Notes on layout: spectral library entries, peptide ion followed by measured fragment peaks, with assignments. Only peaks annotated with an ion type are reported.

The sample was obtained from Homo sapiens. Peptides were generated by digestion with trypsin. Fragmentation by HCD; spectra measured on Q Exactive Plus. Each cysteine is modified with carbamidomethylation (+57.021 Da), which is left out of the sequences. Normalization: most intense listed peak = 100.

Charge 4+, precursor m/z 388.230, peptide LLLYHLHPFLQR
110.0713;9 <imm. H>
120.0808;100 <imm. F>
136.0754;5 <imm. Y>
158.0923;2 <y1-NH3>
175.1186;22 <y1>
199.1802;13 <a2>
227.1750;4 <b2>
303.1769;1 <y2>
330.6944;5 <y5++>
399.2280;1 <y6++>
414.2126;7 <internal LYH>
416.2616;5 <y3>
524.2935;2 <y8++>
524.8001;2 <y8++ isotope>
527.2988;2 <internal LLYH>
563.3276;6 <y4>
605.8275;3 <y9++>
660.3821;14 <y5>
797.4401;8 <y6>
910.5254;4 <y7>
Posterior probability: 99%